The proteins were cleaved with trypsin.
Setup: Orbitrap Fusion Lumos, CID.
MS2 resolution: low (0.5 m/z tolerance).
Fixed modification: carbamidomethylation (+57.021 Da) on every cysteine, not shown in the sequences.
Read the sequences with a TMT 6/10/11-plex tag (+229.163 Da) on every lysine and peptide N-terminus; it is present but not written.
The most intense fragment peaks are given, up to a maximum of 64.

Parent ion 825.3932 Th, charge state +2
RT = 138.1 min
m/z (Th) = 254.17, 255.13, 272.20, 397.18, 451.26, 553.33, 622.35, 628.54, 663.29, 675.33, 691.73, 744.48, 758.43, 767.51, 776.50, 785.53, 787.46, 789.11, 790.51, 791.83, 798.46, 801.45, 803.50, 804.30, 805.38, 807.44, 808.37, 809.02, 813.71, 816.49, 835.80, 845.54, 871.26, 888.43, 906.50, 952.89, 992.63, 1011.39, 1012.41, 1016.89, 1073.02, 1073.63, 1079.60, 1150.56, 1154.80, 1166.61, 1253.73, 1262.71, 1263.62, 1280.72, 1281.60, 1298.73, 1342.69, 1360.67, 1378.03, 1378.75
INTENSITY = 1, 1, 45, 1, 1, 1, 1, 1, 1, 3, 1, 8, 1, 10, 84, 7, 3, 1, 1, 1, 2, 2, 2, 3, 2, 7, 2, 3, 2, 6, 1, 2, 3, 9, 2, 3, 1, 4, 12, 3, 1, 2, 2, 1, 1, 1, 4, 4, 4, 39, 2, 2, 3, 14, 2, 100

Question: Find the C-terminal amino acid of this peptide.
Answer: That is arginine (R).

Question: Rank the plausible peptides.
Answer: S[+79.9663]SSSFTPFIDPR (0.95)

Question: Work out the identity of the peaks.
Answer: 1378.75: b10, 776.50: parent-H3PO4 2+, 272.20: y2, 1280.72: b10-H3PO4, 1360.67: b10-H2O, 888.43: b6-H2O, 744.48: y6, 816.49: parent-H2O 2+, 1263.62: b9, 1253.73: y11, 787.46: b5-H2O, 805.38: b5, 1281.60: b10-H3PO4 isotope, 1150.56: b8

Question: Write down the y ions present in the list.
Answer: y2, y6 and y11.

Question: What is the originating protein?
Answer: Mitogen-activated protein kinase kinase kinase kinase 4 (MAP4K4, O95819), residues 852 to 863.

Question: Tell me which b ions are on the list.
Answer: b5, b8, b9 and b10.